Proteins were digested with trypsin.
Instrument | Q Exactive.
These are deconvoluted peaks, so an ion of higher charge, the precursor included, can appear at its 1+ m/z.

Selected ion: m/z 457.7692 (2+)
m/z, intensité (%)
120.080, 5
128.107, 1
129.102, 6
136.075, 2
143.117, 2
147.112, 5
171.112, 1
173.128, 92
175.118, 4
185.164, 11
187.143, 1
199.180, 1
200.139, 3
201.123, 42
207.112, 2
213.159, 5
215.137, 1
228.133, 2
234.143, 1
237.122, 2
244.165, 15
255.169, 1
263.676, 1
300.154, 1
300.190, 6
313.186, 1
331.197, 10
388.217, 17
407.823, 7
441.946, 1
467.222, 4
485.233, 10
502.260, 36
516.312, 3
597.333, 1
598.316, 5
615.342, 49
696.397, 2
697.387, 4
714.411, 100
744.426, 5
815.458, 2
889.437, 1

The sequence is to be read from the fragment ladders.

Precursor m/z = 457.7692, charge = 2+, neutral mass = 913.524 Da.

Here is the y series, read from the C-terminus and starting from water plus a proton (19.018):
y1 147.112: +128.094 = K
y2 234.143: +87.031 = S
y3 331.197: +97.054 = P
y4 388.217: +57.020 = G
y5 502.260: +114.043 = N
y6 615.342: +113.082 = L/I
y7 714.411: +99.069 = V
Gap from the last y ion to MH+: 200.12 = a gap that could be L/I + S, or T + V

Series: b; read from: N-terminus; start: a proton (1.007):
b2 201.123: +200.116 = a gap that could be L/I + S, or T + V
b3 300.190: +99.067 = V

So far the sequence reads (200.116 Da)VLNGPSK, with masses in place of the unread parts. I and L are not distinguished.

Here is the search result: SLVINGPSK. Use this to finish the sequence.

- SL: calculated 200.116, observed 200.116
Its calculated mass is 913.523 Da, and the precursor gives 913.524.

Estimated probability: 99%
Ion assignments: 147.112 [y1], 234.143 [y2], 331.197 [y3], 388.217 [y4], 502.260 [y5], 615.342 [y6], 714.411 [y7], 201.123 [b2], 300.190 [b3], 129.102 [y1-H2O], 313.186 [y3-H2O], 485.233 [y5-NH3], 597.333 [y6-H2O], 598.316 [y6-NH3], 696.397 [y7-H2O], 697.387 [y7-NH3], 173.128 [a2], 185.164 [int(LV-CO)], 200.139 [int(IN-CO)], 213.159 [int(LV)], 228.133 [int(IN)]